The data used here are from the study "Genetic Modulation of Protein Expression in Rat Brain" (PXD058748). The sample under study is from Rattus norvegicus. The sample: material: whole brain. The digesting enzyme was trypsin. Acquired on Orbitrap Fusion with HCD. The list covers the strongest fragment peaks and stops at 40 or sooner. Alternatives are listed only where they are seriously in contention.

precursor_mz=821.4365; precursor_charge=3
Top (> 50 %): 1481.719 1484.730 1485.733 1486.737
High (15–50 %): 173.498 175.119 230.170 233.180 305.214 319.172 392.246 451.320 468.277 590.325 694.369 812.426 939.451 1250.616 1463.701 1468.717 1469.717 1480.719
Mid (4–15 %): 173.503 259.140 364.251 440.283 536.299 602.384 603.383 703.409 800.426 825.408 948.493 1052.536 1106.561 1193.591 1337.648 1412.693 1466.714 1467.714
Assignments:
y1+: 451.320
b1+: 392.246
b3+: 536.299
b5+: 694.369
b6+: 825.408
b7+: 939.451
b8+: 1052.536
b14++: 812.426
a1+: 364.251
intact tag: 305.214
Candidate: [TMTpro]-SGSGTMNLGGSLTRQMEK[TMTpro]
Est. probability: 99%
Formula: C89[13C]14H178N26[15N]4O34S2 | Calculated mass: 2461.2914 Da | Backbone bonds with an ion: 8 of 17 | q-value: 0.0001 | Taxon: Rattus norvegicus